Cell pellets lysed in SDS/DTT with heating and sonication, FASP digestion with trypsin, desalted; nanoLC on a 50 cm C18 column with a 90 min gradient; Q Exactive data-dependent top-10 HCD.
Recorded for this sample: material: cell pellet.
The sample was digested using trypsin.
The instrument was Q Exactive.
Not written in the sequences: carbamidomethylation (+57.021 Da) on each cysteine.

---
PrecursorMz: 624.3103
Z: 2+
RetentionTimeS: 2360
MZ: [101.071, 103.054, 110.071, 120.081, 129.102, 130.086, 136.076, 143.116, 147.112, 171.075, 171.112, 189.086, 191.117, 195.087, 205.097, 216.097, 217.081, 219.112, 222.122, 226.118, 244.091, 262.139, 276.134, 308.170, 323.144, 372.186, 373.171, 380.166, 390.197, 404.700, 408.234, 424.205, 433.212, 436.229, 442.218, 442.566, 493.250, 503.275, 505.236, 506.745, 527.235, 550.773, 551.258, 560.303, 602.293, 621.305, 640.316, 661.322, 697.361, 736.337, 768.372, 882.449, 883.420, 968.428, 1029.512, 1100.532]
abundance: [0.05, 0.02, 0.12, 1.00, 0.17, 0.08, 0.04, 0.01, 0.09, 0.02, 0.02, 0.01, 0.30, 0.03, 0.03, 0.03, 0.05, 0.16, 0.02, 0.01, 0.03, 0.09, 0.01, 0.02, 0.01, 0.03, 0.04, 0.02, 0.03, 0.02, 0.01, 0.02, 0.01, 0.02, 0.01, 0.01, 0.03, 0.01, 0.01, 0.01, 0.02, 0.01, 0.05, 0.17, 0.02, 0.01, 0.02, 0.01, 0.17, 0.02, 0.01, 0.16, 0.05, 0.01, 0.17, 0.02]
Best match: FAFGQHGLQDK
Reliability: 99%
Lower-ranked matches: -
Modifications: none
Error: -2.7 ppm
Explained intensity: 88%
Bonds covered: 9 of 10
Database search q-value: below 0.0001
Protein: DUF2259 domain-containing protein (HMPREF9195_00234, A0AA87NRG4)
Position in protein: 37-47
Precursor neutral mass: 1246.606 Da
Residues whose order the peaks leave open: G4-Q5
Annotation:
147.11  y1
262.14  y2
390.20  y3
503.28  y4
560.30  y5
697.36  y6
882.45  y8
1029.51  y9
1100.53  y10
550.77  y10^2
219.11  b2
551.26  b5
373.17  b7^2
129.10  y1-18
130.09  y1-17
372.19  y3-18
404.70  y7-17^2
433.21  y8-17^2
506.75  y9-17^2
191.12  a2
143.12  internal GL-28
171.11  internal GL
195.09  internal HG
205.10  internal FG
216.10  internal QD-28
244.09  internal QD
276.13  internal AFG
308.17  internal HGL
323.14  internal GQH
380.17  internal GQHG
436.23  internal QHGL
101.07  Q immonium
110.07  H immonium
120.08  F immonium